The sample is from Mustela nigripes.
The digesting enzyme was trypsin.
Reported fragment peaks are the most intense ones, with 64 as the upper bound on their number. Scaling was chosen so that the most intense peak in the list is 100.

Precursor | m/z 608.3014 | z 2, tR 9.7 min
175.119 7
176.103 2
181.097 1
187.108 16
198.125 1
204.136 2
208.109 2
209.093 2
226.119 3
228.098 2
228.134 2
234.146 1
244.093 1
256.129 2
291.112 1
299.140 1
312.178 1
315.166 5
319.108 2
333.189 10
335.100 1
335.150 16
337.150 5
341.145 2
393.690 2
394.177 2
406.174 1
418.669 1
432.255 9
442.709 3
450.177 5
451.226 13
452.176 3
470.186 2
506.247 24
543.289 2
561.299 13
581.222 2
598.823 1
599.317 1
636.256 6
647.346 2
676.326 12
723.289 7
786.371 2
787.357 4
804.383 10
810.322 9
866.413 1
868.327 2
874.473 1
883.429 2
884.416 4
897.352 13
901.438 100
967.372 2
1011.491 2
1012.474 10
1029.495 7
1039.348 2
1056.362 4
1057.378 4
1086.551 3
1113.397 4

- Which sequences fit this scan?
    SVQPQDEVGTR (prob. 99%)

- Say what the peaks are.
  175.119: y1
187.108: b2
198.125: QP-CO internal
226.119: QP internal
228.134: VQ internal
244.093: QD internal
315.166: b3
333.189: y3
341.145: PQD internal
393.690: y7-H2O²⁺
432.255: y4
442.709: y8-NH3²⁺
451.226: y8²⁺
470.186: PQDE internal
506.247: y9-H2O²⁺
543.289: y5-H2O
561.299: y5
676.326: y6
786.371: y7-H2O
787.357: y7-NH3
804.383: y7
884.416: y8-NH3
901.438: y8
1011.491: y9-H2O
1012.474: y9-NH3
1029.495: y9